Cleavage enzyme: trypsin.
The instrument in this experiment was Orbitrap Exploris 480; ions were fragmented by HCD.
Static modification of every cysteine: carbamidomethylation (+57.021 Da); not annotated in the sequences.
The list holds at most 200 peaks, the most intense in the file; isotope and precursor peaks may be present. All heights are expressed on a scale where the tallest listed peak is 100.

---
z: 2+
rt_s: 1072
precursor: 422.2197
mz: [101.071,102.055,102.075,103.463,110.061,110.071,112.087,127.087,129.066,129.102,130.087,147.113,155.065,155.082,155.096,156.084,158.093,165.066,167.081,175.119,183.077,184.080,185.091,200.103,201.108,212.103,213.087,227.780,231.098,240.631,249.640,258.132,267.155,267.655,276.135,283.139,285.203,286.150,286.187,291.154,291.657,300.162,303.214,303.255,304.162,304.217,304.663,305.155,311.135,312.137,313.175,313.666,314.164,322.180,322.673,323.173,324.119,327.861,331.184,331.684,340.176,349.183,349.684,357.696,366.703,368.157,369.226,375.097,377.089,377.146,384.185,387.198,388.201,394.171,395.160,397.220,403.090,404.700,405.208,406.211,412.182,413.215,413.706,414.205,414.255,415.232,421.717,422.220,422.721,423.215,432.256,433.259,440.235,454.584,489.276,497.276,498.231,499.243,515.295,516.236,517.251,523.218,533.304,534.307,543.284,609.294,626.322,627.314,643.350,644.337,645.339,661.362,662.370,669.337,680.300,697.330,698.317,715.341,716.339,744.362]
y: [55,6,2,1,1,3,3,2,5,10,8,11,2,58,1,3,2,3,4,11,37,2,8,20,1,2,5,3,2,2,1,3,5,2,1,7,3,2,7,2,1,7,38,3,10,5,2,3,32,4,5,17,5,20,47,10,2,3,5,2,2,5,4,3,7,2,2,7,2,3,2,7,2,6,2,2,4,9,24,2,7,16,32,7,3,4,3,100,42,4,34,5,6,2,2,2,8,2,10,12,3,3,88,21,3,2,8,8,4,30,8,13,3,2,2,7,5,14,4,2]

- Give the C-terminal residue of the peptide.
  Lysine, i.e. K.

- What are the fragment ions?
  * 147.113 = y1 +K
* 303.214 = y2 +R
* 432.256 = y3 +E
* 533.304 = y4 +T
* 267.155 = y4(2+)
* 661.362 = y5 +Q
* 331.184 = y5(2+)
* 366.703 = y6(2+) +A
* 183.077 = b2 +[-17.0265]-QA
* 311.135 = b3 +Q
* 412.182 = b4 +T
* 697.330 = b6 +ER
* 129.102 = y1-18
* 130.087 = y1-17
* 285.203 = y2-18
* 286.187 = y2-17
* 415.232 = y3-17
* 515.295 = y4-18
* 643.350 = y5-18
* 644.337 = y5-17
* 322.180 = y5-18(2+)
* 322.673 = y5-17(2+)
* 357.696 = y6-18(2+)
* 165.066 = b2-18
* 394.171 = b4-18
* 395.160 = b4-17
* 523.218 = b5-18
* 680.300 = b6-17
* 155.082 = a2
* 283.139 = a3
* 384.185 = a4
* 413.215 = parent-18(2+)
* 413.706 = parent-17(2+)
* 422.220 = parent(2+)
* 200.103 = int AQ
* 213.087 = int TE-18
* 231.098 = int TE
* 286.150 = int ER
* 387.198 = int TER
* 101.071 = imm. Q
* 102.055 = imm. E
* 112.087 = imm. R-17
* 102.075 = imm. Q M+1
* 156.084 = a2 M+1
* 184.080 = b2 M+1
* 201.108 = int AQ M+1
* 267.655 = y4(2+) M+1
* 304.217 = y2 M+1
* 312.137 = b3 M+1
* 323.173 = y5-17(2+) M+1
* 331.684 = y5(2+) M+1
* 388.201 = int TER M+1
* 414.205 = parent-17(2+) M+1
* 422.721 = parent(2+) M+1
* 433.259 = y3 M+1
* 534.307 = y4 M+1
* 645.339 = y5-17 M+1
* 662.370 = y5 M+1

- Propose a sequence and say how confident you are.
  [-17.0265]-QAQTERK
Certainty: 0.99

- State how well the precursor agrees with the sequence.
  Calculation gives m/z 422.2196, hence an error of +0.3 ppm.